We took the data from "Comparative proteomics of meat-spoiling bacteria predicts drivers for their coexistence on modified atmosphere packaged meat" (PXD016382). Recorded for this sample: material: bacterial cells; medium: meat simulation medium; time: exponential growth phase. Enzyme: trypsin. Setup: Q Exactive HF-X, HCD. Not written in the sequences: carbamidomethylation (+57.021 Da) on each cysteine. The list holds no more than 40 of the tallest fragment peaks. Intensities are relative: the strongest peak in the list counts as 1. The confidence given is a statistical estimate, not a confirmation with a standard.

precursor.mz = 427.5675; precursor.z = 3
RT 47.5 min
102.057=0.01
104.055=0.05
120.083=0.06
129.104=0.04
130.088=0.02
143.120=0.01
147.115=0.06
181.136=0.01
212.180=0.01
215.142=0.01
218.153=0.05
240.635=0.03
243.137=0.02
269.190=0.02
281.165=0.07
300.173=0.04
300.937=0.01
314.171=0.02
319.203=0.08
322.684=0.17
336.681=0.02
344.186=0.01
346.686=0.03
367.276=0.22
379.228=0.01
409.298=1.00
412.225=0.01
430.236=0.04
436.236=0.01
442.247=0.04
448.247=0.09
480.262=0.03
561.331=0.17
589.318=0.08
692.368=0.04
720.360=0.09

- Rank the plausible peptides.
  GLRDFMLETAK
Match confidence: 99%

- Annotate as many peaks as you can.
  102.057 is immonium E, 104.055 is immonium M, 120.083 is immonium F, 129.104 is y1-H2O, 130.088 is y1-NH3, 143.120 is a2, 147.115 is y1, 218.153 is y2, 319.203 is y3, 344.186 is internal LET, 430.236 is y4-H2O, 442.247 is b4, 448.247 is y4, 561.331 is y5, 589.318 is b5, 692.368 is y6, 720.360 is b6

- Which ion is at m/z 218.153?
  The ion y2 gives the peak at m/z 218.153; it corresponds to the last 2 residues (AK), charge 1+.

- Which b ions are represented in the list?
  b4, b5 and b6.